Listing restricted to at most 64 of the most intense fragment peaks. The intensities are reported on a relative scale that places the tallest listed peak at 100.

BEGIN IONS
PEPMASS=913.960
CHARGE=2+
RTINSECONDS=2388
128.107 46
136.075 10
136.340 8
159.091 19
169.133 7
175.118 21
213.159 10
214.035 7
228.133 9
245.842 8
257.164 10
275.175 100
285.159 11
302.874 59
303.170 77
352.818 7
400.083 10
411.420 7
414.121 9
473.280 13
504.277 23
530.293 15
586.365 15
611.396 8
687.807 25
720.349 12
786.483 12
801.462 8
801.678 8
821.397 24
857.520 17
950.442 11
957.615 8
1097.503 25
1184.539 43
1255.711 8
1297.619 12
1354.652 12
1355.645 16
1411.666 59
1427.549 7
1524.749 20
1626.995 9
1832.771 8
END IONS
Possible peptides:
1. (+42.01)-LFIGGLSFETTDESLR (likely, 80%)
Neutral mass: 1825.905 Da
Explained peaks: 128.107: a1 | 175.118: y1 | 228.133: internal IGG | 275.175: a2 | 285.159: b2-H2O | 303.170: b2 | 473.280: b4 | 504.277: y4 | 530.293: b5 | 720.349: y6 | 821.397: y7 | 950.442: y8 | 1097.503: y9 | 1184.539: y10 | 1297.619: y11 | 1354.652: y12 | 1355.645: y12 iso1 | 1411.666: y13 | 1524.749: y14

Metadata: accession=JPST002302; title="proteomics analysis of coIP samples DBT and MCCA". This sample is of Mus musculus origin. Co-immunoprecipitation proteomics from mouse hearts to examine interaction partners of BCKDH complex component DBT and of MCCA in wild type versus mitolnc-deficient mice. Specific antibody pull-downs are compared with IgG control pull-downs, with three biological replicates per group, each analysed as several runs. Experimental condition: genotype: wild type; treatment: IgG control pull-down. The proteins had been digested by trypsin. Fragmentation by HCD; spectra measured on Q Exactive.